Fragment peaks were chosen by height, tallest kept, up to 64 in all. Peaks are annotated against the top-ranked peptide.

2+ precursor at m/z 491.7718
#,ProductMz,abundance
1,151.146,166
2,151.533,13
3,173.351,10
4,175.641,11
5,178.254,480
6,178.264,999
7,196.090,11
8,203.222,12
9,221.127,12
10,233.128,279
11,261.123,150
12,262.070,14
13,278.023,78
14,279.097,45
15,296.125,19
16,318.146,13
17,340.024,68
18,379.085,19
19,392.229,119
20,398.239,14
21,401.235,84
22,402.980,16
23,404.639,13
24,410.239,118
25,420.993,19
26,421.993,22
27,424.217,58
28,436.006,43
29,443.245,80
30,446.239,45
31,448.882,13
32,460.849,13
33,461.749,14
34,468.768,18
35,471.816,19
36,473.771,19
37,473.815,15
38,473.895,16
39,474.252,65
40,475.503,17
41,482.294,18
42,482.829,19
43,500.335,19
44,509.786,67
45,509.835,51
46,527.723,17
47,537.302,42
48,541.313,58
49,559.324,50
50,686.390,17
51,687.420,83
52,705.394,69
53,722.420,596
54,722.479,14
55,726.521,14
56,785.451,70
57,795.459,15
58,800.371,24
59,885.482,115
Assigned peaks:
296.125: y2 +NY
424.217: y3 +K
537.302: y4 +I
722.420: y6 +GK
885.482: y7 +Y
443.245: y7^2
261.123: b2 +PY
318.146: b3 +G
446.239: b4 +K
559.324: b5 +I
687.420: b6 +K
401.235: b7^2 +N
279.097: y2-NH3
705.394: y6-NH3
541.313: b5-H2O
392.229: b7-H2O^2
233.128: a2
Interpretation: PYGKIKNY
Chance of being right: 0.99
PTMs: none
Calculated mass: 981.5284 Da
Matched intensity: 41%
Bonds covered: 7 of 7
From protein: Matrin-3 (MATR3, P43243)
Measured neutral mass: 981.529 Da
Order not shown by the fragments: none

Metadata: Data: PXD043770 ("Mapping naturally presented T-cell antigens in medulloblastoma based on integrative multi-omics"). The sample derives from Homo sapiens. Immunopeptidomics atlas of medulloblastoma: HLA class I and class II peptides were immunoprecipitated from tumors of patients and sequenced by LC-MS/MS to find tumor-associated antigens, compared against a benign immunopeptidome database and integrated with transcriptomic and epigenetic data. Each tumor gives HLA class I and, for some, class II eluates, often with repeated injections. Sample conditions: material: brain tumor tissue; clinical group: medulloblastoma; extract: HLA class I immunoprecipitation (W6/32). The peptides were not produced by a protease digestion step. Measured on Orbitrap Fusion Lumos (CID).